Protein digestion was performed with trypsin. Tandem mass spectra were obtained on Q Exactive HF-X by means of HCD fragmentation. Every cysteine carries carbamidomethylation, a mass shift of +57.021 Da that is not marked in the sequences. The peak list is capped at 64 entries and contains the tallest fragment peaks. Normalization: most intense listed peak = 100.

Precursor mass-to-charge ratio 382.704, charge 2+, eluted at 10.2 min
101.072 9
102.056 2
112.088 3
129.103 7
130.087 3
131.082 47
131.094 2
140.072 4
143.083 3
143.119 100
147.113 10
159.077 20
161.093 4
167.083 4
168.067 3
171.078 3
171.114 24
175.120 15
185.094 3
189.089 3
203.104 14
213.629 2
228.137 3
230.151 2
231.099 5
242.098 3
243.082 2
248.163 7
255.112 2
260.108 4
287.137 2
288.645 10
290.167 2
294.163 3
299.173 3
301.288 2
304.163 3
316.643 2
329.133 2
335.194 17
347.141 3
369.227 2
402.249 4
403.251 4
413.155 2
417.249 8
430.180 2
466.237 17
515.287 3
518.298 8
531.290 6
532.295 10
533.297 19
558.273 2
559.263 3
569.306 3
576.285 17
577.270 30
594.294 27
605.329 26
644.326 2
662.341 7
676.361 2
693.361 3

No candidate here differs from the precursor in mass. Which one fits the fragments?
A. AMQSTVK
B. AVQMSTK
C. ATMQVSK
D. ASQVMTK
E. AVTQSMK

AVQMSTK, candidate B.

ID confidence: near certain
Labelled peaks: 147.113 -> y1, 248.163 -> y2, 335.194 -> y3, 466.237 -> y4, 594.294 -> y5, 693.361 -> y6, 171.114 -> b2, 299.173 -> b3, 129.103 -> y1-H2O, 130.087 -> y1-NH3, 230.151 -> y2-H2O, 576.285 -> y5-H2O, 577.270 -> y5-NH3, 288.645 -> y5-H2O 2+, 143.119 -> a2, 161.093 -> int(ST-CO), 171.078 -> int(ST-H2O), 189.089 -> int(ST), 228.137 -> int(VQ), 260.108 -> int(QM), 347.141 -> int(QMS), 101.072 -> imm Q